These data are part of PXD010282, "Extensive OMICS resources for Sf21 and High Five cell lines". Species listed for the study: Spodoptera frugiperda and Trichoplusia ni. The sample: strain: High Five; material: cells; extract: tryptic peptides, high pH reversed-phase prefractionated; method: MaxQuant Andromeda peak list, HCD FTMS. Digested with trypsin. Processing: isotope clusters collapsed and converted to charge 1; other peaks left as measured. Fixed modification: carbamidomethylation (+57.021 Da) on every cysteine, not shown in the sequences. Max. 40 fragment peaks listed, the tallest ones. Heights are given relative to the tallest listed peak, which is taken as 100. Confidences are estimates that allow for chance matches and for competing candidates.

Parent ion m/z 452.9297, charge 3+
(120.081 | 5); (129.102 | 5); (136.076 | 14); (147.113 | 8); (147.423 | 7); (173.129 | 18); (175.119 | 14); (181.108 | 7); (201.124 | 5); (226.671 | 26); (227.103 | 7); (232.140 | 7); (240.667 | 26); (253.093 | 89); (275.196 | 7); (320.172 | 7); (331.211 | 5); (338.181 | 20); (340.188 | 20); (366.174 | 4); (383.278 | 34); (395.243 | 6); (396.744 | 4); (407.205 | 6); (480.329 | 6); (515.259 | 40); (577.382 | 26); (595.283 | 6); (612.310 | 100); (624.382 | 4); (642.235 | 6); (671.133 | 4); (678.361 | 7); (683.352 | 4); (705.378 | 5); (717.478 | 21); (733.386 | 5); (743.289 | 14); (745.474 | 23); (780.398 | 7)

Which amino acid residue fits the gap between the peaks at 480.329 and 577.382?
The interval measures 97.053 and matches proline (P), residue mass 97.053.

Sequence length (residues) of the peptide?
Number of residues: 12.

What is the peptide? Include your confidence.
IRLPPPAPPNER, 0.99

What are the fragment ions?
175.119,y1
240.667,b4^2
383.278,b3
480.329,b4
515.259,y4
577.382,b5
595.283,y5-NH3
612.310,y5
683.352,y6
717.478,a7
745.474,b7
780.398,y7

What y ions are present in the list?
y1, y4, y5, y6 and y7.

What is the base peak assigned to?
m/z 612.310: y5, the last 5 residues (PPNER), charge 1+.

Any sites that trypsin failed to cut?
The count is 1, after R2.